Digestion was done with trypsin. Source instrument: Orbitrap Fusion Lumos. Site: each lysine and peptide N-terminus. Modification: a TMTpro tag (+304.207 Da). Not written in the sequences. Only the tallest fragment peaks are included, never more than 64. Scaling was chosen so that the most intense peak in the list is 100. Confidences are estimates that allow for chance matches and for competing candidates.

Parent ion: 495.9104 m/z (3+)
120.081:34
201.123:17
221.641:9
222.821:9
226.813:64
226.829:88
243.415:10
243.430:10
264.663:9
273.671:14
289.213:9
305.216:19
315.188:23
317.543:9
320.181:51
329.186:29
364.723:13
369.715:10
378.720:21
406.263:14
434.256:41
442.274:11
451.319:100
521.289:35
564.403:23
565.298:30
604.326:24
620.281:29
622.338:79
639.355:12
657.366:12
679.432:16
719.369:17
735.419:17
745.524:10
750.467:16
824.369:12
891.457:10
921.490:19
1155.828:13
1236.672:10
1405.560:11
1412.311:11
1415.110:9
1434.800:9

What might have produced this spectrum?
EMPGFGEQMR
Reliability: near certain

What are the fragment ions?
mz,ion
120.08,immonium F
305.22,cleaved tag
406.26,a(1)
434.26,b(1)
565.30,b(2)
620.28,y(5)
719.37,b(4)
824.37,y(7)

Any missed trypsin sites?
No missed sites.